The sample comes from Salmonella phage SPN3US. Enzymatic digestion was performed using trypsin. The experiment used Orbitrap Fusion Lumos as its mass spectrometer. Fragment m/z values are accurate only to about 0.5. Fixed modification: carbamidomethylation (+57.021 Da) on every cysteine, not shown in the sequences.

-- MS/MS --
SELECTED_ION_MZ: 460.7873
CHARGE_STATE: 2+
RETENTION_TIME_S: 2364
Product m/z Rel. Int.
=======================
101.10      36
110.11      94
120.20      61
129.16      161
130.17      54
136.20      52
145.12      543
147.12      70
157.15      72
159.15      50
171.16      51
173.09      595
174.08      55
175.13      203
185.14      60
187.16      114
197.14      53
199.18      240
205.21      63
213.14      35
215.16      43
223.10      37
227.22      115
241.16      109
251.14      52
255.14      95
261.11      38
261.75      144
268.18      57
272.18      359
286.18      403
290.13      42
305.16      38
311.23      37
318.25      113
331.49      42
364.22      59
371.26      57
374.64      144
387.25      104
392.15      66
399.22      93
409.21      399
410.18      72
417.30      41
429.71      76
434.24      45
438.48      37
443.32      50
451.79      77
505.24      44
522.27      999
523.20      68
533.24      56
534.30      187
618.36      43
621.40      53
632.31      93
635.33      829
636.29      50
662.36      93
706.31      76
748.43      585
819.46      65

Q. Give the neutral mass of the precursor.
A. In daltons, 919.560, from (m/z − 1.00728) × 2.

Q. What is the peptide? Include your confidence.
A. {"TALIIHPR": "99%"}

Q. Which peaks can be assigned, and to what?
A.
522.27 y(4)
635.33 y(5)
173.09 b(2)
748.43 y(6)
145.12 a(2)
286.18 b(3)
409.21 y(3)
272.18 y(2)
175.13 y(1)
261.75 y(4)(2+)
374.64 y(6)(2+)
318.25 y(5)(2+)
255.14 y(2)-NH3
110.11 imm. H
399.22 b(4)
451.79 precursor-H2O(2+)
410.18 y(3) isotope
157.15 y(1)-H2O
523.20 y(4) isotope
392.15 y(3)-NH3
819.46 y(7)
371.26 a(4)
268.18 b(3)-H2O
621.40 a(6)
636.29 y(5) isotope
505.24 y(4)-NH3
618.36 y(5)-NH3

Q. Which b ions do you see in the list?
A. b2, b3 and b4.

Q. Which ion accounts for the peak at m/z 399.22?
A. For m/z 399.22, the assignment is b(4): the first 4 residues (TALI), charge 1+.

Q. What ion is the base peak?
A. m/z 522.27 is labelled y(4), which refers to the last 4 residues (IHPR), charge 1+.

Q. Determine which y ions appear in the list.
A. y1, y2, y3, y4, y5, y6 and y7.